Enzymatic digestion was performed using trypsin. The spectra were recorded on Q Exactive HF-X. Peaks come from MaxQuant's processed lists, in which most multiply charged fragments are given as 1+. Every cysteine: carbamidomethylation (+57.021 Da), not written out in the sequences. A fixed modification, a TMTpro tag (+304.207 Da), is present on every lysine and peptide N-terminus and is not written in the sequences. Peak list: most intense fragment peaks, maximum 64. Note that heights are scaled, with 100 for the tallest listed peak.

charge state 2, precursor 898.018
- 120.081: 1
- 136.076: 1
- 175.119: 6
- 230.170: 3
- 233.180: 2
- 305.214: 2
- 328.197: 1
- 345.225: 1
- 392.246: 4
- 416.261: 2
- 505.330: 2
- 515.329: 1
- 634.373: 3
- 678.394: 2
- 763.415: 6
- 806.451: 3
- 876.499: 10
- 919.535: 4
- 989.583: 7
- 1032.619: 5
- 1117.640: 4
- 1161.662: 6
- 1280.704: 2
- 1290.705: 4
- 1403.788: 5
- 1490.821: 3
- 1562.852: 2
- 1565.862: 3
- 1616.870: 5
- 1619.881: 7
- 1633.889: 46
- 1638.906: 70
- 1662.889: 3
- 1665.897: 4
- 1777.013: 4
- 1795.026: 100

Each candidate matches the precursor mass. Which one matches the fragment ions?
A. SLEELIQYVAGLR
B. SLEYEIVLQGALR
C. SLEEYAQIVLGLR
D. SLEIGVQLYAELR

A; SLEELIQYVAGLR.

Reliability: 99%
Marked peaks: {"136.076": "immonium Y", "175.119": "y1+", "305.214": "whole tag", "328.197": "y3-NH3+", "345.225": "y3+", "392.246": "b1+", "416.261": "y4+", "505.330": "b2+", "515.329": "y5+", "634.373": "b3+", "678.394": "y6+", "763.415": "b4+", "806.451": "y7+", "876.499": "b5+", "919.535": "y8+", "989.583": "b6+", "1032.619": "y9+", "1117.640": "b7+", "1161.662": "y10+", "1280.704": "b8+", "1290.705": "y11+", "1403.788": "y12+", "1795.026": "p+"}